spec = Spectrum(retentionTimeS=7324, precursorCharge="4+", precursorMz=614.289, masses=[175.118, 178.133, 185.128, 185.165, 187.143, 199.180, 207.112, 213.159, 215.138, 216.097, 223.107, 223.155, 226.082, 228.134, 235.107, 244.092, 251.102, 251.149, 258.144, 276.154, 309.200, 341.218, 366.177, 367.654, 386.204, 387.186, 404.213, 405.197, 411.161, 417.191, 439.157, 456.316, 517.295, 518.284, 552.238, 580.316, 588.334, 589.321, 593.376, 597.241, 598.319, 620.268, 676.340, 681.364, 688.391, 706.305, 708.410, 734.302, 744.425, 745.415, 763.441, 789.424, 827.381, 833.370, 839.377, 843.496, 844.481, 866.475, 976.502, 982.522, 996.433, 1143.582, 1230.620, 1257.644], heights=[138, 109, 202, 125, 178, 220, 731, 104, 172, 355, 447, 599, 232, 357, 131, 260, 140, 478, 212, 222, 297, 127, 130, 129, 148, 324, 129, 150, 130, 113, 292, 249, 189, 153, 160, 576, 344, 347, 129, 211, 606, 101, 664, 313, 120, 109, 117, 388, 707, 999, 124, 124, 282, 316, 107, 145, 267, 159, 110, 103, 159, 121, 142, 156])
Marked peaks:
* 223.155 = a2+
* 228.134 = int. GVA
* 251.149 = b2+
* 258.144 = y2-H2O+
* 276.154 = y2+
* 341.218 = int. GVAI
* 366.177 = b3+
* 367.654 = b6++
* 386.204 = y3-H2O+
* 387.186 = y3-NH3+
* 404.213 = y3+
* 417.191 = b7++
* 517.295 = y4+
* 588.334 = y5+
* 597.241 = b5+
* 620.268 = b10++
* 706.305 = a6+
* 734.302 = b6+
* 744.425 = y7+
* 833.370 = b7+
* 843.496 = y8+
* 996.433 = b8+
Possible peptides:
1) HIDC[Carbamidomethyl]AHVYQN[Deamidated]ENEVGVAIQEK	0.60
2) HIDC[Carbamidomethyl]AHVYQ[Deamidated]NENEVGVAIQEK	0.25
3) HIDC[Carbamidomethyl]AHVYQNEN[Deamidated]EVGVAIQEK	0.10
These differ only in where the modification sits.
Protein: Aldo-keto reductase family 1 member B1 (AKR1B1, P15121)
Precursor neutral mass: 2453.127 Da

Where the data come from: The sample under study is from Homo sapiens. Recorded for this sample: material: eutopic endometrial stromal cells; clinical group: control (no endometriosis); method: SILAC spike-in standard, Q Exactive LC-MS/MS. Digestion enzyme: trypsin. Acquired with HCD fragmentation.